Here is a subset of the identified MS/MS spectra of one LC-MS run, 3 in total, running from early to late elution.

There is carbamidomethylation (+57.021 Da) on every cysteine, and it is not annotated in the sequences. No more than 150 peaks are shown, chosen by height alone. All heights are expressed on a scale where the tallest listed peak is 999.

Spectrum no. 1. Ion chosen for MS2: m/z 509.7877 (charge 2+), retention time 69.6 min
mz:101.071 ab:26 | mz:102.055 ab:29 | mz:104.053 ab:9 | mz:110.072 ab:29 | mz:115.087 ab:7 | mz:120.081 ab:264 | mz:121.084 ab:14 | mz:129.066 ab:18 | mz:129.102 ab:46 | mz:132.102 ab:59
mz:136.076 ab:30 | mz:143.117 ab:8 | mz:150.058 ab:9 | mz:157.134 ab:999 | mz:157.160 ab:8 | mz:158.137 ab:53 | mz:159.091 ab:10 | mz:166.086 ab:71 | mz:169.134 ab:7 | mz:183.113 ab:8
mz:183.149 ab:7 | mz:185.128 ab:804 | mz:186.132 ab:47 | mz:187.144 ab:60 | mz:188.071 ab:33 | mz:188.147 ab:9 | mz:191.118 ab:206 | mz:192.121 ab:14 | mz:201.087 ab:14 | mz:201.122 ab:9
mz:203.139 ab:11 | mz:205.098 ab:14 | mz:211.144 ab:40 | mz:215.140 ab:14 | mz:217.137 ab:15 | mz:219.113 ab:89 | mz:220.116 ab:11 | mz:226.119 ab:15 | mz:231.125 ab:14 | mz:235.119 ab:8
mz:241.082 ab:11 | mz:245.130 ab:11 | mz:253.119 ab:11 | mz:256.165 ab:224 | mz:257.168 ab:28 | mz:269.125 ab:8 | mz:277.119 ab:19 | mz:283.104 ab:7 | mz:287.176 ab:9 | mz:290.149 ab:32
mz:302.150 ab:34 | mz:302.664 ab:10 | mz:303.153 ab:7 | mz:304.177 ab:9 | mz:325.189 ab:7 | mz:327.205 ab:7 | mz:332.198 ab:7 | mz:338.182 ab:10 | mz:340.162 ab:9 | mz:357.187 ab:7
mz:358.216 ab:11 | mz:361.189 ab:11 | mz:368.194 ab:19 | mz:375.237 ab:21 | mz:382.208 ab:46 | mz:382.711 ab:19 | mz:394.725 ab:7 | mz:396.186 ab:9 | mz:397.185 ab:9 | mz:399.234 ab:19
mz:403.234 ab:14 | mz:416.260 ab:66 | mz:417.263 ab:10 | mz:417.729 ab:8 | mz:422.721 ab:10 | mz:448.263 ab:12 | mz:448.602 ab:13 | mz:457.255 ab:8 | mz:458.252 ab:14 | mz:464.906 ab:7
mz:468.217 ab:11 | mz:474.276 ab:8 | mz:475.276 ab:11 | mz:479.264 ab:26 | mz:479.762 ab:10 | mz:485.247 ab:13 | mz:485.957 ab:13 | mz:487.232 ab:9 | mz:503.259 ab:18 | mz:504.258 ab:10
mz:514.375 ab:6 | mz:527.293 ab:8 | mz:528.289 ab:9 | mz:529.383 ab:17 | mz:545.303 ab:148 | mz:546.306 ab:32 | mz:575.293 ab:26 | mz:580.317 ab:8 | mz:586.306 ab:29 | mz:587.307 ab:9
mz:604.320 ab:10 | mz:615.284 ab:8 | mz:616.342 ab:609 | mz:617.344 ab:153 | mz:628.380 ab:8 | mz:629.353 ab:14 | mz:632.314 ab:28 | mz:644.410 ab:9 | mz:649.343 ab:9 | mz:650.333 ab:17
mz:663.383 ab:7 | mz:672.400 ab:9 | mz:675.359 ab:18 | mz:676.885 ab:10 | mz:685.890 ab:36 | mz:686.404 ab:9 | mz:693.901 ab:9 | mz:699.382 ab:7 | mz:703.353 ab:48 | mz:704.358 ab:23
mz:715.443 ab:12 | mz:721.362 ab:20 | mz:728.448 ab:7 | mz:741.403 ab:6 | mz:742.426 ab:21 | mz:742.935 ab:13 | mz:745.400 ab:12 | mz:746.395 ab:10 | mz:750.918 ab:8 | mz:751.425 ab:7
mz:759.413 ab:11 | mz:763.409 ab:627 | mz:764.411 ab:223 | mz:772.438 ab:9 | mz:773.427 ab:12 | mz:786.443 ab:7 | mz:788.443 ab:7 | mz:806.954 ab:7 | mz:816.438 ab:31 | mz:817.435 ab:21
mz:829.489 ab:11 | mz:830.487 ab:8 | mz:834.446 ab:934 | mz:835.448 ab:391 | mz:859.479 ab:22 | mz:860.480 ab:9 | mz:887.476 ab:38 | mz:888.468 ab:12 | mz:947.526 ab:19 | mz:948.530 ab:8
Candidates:
  ALAFAERGAL (confidence 99%)
Modified residues: none
Precursor error: +0.1 ppm
Share of listed intensity explained: 82%
Backbone bonds with an ion: 9 of 9
Protein's organism: Homo sapiens
Precursor neutral mass: 1017.561 Da
Assignments: int(GA-CO) (101.071), imm. E (102.055), imm. F (120.081), imm. F isotope (121.084), int(GA) (129.066), y1 (132.102), a2 (157.134), a2 isotope (158.137), b2 (185.128), b2 isotope (186.132), int(AF-CO) (191.118), int(AF-CO) isotope (192.121), int(AE) (201.087), y2 (203.139), int(AF) (219.113), int(AF) isotope (220.116), b3 (256.165), b3 isotope (257.168), int(AFA) (290.149), int(LAF) (332.198), int(AER) (357.187), a4 (375.237), y7++ (382.208), y7++ isotope (382.711), y4-NH3 (399.234), b4 (403.234), y4 (416.260), y4 isotope (417.263), y8++ (417.729), b5 (474.276), int(FAER) (504.258), y5-H2O (527.293), y5 (545.303), y5 isotope (546.306), y6 (616.342), y6 isotope (617.344), b7-H2O (741.403), y7-H2O (745.400), b7 (759.413), y7 (763.409), y7 isotope (764.411), a8 (788.443), b8 (816.438), b8 isotope (817.435), y8 (834.446), y8 isotope (835.448), a9 (859.479), a9 isotope (860.480), b9 (887.476), y9 (947.526), y9 isotope (948.530)

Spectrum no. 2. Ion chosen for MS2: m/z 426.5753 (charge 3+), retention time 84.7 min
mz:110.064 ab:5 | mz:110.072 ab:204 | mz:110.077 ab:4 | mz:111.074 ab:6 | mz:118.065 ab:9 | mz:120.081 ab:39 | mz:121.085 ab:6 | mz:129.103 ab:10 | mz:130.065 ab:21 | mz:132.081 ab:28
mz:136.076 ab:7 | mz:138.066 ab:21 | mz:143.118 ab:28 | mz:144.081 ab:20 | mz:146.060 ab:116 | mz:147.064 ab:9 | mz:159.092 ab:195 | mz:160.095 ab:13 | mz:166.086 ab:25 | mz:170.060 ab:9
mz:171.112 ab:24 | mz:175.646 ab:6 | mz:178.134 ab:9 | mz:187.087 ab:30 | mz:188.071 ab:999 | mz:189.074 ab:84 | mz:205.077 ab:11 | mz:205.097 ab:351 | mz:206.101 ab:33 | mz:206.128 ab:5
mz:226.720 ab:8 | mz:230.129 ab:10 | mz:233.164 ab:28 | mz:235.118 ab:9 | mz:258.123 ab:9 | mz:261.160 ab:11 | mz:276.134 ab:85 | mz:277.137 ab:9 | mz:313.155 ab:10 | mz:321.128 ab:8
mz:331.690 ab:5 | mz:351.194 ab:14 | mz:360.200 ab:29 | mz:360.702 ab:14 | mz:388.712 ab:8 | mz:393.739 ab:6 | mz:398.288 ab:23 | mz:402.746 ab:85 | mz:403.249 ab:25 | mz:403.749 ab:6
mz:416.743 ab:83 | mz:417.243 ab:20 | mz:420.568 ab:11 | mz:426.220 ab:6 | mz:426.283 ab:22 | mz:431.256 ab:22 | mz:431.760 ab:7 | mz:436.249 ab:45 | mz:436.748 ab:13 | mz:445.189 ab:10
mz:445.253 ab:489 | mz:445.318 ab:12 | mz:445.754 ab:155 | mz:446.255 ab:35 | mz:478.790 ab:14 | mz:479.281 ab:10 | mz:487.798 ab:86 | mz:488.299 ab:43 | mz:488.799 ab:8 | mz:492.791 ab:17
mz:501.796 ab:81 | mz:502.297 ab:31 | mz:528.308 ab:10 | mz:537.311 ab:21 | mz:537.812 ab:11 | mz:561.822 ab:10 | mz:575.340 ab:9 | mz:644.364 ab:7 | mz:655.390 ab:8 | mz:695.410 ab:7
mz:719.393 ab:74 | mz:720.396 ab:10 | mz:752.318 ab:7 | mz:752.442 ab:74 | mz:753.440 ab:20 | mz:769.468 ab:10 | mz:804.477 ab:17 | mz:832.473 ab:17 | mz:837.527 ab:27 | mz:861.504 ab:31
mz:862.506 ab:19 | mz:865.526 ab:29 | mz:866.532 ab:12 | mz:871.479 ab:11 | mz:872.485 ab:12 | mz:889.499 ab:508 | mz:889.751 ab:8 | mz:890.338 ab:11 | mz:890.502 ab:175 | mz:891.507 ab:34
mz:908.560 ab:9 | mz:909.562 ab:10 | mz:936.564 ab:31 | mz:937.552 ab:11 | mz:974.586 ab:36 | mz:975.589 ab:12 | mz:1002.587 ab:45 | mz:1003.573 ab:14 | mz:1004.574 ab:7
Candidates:
  HPRIASGLGLAW (confidence 90%)
Modified residues: none
Precursor error: +0.0 ppm
Share of listed intensity explained: 58%
Backbone bonds with an ion: 8 of 11
Protein's organism: Homo sapiens
Precursor neutral mass: 1276.704 Da
Assignments: imm. H (110.072), imm. H isotope (111.074), b2++ (118.065), int(GL-CO) (143.118), imm. W (159.092), imm. W isotope (160.095), int(GL) (171.112), y1-H2O (187.087), y1 (205.097), y1 isotope (206.101), b2 (235.118), y2-H2O (258.123), y2 (276.134), y2 isotope (277.137), b6++ (331.690), b7-H2O++ (351.194), b7++ (360.200), b7++ isotope (360.702), b8++ (416.743), b8++ isotope (417.243), precursor-H2O+++ (420.568), b9-H2O++ (436.249), b9-H2O++ isotope (436.748), b9++ (445.253), b9++ isotope (445.754), b9++ 2nd isotope (446.255), b10-H2O++ (492.791), b10++ (501.796), b10++ isotope (502.297), b11-H2O++ (528.308), b11++ (537.311), b11++ isotope (537.812), y11-H2O++ (561.822), b5 (575.340), b6-H2O (644.364), b7 (719.393), b7 isotope (720.396), b8 (832.473), a9 (861.504), a9 isotope (862.506), b9-H2O (871.479), b9 (889.499), b9 isotope (890.502), b9 2nd isotope (891.507), a10 (974.586), a10 isotope (975.589), b10 (1002.587)

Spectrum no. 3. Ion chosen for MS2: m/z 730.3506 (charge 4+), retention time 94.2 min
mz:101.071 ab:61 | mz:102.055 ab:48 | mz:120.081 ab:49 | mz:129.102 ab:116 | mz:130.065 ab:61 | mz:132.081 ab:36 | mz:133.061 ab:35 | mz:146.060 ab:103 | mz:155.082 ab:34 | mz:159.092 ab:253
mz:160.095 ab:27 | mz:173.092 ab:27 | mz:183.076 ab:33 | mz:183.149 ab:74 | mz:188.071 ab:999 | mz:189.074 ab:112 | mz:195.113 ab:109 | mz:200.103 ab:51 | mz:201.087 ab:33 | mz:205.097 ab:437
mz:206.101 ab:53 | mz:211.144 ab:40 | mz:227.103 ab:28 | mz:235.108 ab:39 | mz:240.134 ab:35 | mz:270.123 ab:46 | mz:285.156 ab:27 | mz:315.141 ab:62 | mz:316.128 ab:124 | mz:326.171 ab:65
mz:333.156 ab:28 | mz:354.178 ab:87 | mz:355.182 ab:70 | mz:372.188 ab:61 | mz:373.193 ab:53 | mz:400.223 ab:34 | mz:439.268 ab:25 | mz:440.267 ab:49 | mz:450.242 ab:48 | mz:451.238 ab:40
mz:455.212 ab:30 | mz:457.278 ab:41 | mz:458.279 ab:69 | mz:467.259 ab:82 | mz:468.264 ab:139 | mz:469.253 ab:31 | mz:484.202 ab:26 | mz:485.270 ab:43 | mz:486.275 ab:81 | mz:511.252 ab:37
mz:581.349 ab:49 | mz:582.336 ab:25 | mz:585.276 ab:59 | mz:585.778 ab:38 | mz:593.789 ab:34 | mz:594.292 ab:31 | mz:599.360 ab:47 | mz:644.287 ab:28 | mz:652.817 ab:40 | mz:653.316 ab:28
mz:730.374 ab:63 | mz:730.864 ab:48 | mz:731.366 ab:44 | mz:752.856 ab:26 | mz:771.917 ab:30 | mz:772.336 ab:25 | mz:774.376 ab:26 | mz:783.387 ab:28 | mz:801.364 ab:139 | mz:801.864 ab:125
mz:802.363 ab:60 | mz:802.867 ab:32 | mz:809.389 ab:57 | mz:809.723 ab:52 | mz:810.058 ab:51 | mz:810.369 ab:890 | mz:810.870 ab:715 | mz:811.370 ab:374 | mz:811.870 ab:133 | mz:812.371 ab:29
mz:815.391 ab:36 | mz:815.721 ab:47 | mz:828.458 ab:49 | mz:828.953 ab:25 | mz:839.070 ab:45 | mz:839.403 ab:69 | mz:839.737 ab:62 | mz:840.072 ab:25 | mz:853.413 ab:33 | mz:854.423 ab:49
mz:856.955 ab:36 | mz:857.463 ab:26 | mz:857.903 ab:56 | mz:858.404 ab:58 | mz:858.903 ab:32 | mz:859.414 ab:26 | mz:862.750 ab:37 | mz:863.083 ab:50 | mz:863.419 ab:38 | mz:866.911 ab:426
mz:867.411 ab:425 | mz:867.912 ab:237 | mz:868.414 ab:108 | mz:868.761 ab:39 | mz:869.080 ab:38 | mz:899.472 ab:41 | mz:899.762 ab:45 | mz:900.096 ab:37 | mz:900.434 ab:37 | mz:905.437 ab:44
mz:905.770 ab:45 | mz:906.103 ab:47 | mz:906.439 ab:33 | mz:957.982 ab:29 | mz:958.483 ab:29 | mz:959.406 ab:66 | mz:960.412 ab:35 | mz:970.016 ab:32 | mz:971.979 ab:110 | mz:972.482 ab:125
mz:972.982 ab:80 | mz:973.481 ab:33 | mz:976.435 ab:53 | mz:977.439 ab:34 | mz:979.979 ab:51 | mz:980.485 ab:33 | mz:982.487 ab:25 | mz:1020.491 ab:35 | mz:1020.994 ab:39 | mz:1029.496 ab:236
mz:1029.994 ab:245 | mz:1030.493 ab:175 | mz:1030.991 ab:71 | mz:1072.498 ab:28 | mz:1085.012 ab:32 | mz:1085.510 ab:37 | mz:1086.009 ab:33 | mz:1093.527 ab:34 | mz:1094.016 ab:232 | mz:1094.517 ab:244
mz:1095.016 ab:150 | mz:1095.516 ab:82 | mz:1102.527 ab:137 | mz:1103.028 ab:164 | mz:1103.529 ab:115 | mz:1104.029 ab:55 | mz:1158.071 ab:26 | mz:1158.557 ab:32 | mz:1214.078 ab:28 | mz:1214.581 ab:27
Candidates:
  EADMCVRRFPLEDIPLDEKEAAQW (confidence 99%)
Modified residues: only the fixed ones
Precursor error: -0.2 ppm
Share of listed intensity explained: 63%
Backbone bonds with an ion: 12 of 23
Protein's organism: Homo sapiens
Precursor neutral mass: 2917.373 Da
Assignments: imm. Q (101.071), a1 (102.055), imm. F (120.081), imm. W (159.092), imm. W isotope (160.095), a2 (173.092), b2-H2O (183.076), int(PL-CO) (183.149), int(AQ) (200.103), b2 (201.087), y1 (205.097), y1 isotope (206.101), int(PL) (211.144), y2-NH3 (316.128), int(DIP) (326.171), y2 (333.156), int(PLED) (455.212), y10-NH3++ (585.276), y10-NH3++ isotope (585.778), y10++ (593.789), y10++ isotope (594.292), b12++ (752.856), b13-H2O++ (801.364), b13-H2O++ isotope (801.864), b13-H2O++ 2nd isotope (802.363), b13-H2O++ 3rd isotope (802.867), b13++ (810.369), b13++ isotope (810.870), b13++ 2nd isotope (811.370), b13++ 3rd isotope (811.870), b20+++ (815.391), b20+++ isotope (815.721), b21+++ (839.070), b21+++ isotope (839.403), b21+++ 2nd isotope (839.737), b21+++ 3rd isotope (840.072), b14-H2O++ (857.903), b14-H2O++ isotope (858.404), b14-H2O++ 2nd isotope (858.903), b22+++ (862.750), b22+++ isotope (863.083), b22+++ 2nd isotope (863.419), b14++ (866.911), b14++ isotope (867.411), b14++ 2nd isotope (867.912), b14++ 3rd isotope (868.414), b23+++ (905.437), b23+++ isotope (905.770), b23+++ 2nd isotope (906.103), b23+++ 3rd isotope (906.439), y8-NH3 (959.406), y8-NH3 isotope (960.412), b16++ (971.979), b16++ isotope (972.482), b16++ 2nd isotope (972.982), b16++ 3rd isotope (973.481), y8 (976.435), y8 isotope (977.439), b17-H2O++ (1020.491), b17-H2O++ isotope (1020.994), b17++ (1029.496), b17++ isotope (1029.994), b17++ 2nd isotope (1030.493), b17++ 3rd isotope (1030.991), y9-NH3 (1072.498), b18-H2O++ (1085.012), b18-H2O++ isotope (1085.510), b18-H2O++ 2nd isotope (1086.009), b18++ (1094.016), b18++ isotope (1094.517), b18++ 2nd isotope (1095.016), b18++ 3rd isotope (1095.516), b19++ (1158.071)

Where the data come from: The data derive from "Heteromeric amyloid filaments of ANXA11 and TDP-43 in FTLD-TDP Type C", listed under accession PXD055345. Sample species: Homo sapiens. Experimental condition: material: prefrontal cortex, sarkosyl-insoluble filament extract; clinical group: FTLD-TDP type C; extract: sarkosyl-insoluble, chymotrypsin digest; fraction: 3. The enzyme used for digestion was chymotrypsin. Fragmentation by HCD; spectra measured on Q Exactive Plus.